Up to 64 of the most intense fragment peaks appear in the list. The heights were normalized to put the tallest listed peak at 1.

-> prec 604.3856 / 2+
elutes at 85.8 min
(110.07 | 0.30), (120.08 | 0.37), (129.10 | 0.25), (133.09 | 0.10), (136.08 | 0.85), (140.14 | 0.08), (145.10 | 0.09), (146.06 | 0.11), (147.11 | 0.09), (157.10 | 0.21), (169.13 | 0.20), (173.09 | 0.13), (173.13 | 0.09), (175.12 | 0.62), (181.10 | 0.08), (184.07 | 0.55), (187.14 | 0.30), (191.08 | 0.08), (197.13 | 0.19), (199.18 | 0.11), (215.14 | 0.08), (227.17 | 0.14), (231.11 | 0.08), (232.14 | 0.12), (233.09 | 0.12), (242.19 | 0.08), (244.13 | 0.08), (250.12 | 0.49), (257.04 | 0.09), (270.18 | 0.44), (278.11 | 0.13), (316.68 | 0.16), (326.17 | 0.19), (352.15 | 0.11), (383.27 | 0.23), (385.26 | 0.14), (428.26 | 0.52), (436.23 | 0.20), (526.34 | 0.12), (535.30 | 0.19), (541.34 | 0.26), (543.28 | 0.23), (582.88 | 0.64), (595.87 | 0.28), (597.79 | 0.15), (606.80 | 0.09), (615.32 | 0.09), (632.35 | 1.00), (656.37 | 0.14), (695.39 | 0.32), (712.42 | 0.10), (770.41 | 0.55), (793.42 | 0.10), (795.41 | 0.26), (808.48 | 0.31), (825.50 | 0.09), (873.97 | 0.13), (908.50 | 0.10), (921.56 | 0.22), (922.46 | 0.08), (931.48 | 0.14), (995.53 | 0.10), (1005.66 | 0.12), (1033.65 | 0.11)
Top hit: [Carbamyl]-LIILGNRPIR
Match confidence: 85%
Other candidates: anything else (15%)
Modified residues: carbamylation on the N-terminus
Precursor mass error: +0.5 ppm
Taxon: Phaffia rhodozyma
Observed mass: 1206.757 Da
Order taken from the database: G5-R7, P8-I9
Ions assigned:
(110.07 | 0.30) [?], (120.08 | 0.37) [?], (129.10 | 0.25) [a1+], (133.09 | 0.10) [?], (136.08 | 0.85) [?], (140.14 | 0.08) [?], (145.10 | 0.09) [?], (146.06 | 0.11) [?], (147.11 | 0.09) [?], (157.10 | 0.21) [b1+], (169.13 | 0.20) [?], (173.09 | 0.13) [?], (173.13 | 0.09) [?], (175.12 | 0.62) [y1+], (181.10 | 0.08) [?], (184.07 | 0.55) [?], (187.14 | 0.30) [?], (191.08 | 0.08) [?], (197.13 | 0.19) [?], (199.18 | 0.11) [?], (215.14 | 0.08) [?], (227.17 | 0.14) [?], (231.11 | 0.08) [?], (232.14 | 0.12) [?], (233.09 | 0.12) [?], (242.19 | 0.08) [a2+], (244.13 | 0.08) [?], (250.12 | 0.49) [?], (257.04 | 0.09) [?], (270.18 | 0.44) [b2+], (278.11 | 0.13) [?], (316.68 | 0.16) [?], (326.17 | 0.19) [?], (352.15 | 0.11) [?], (383.27 | 0.23) [b3+], (385.26 | 0.14) [y3+], (428.26 | 0.52) [?], (436.23 | 0.20) [?], (526.34 | 0.12) [y9++], (535.30 | 0.19) [?], (541.34 | 0.26) [?], (543.28 | 0.23) [?], (582.88 | 0.64) [?], (595.87 | 0.28) [p-NH3++], (597.79 | 0.15) [?], (606.80 | 0.09) [?], (615.32 | 0.09) [?], (632.35 | 1.00) [?], (656.37 | 0.14) [?], (695.39 | 0.32) [y6-NH3+], (712.42 | 0.10) [y6+], (770.41 | 0.55) [?], (793.42 | 0.10) [?], (795.41 | 0.26) [?], (808.48 | 0.31) [y7-NH3+], (825.50 | 0.09) [y7+], (873.97 | 0.13) [?], (908.50 | 0.10) [?], (921.56 | 0.22) [y8-NH3+], (922.46 | 0.08) [?], (931.48 | 0.14) [?], (995.53 | 0.10) [?], (1005.66 | 0.12) [a9+], (1033.65 | 0.11) [b9+]

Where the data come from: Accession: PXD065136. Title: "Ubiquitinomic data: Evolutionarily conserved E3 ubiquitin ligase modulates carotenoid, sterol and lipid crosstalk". This sample is of Phaffia rhodozyma origin. Sample details: strain: CBS 6938; material: cells; time: 12 h culture; extract: K-ε-GG ubiquitin remnant peptide enrichment. The peptides result from digestion with trypsin. The peptide ions were fragmented by HCD; the mass spectrometer was Q Exactive HF-X.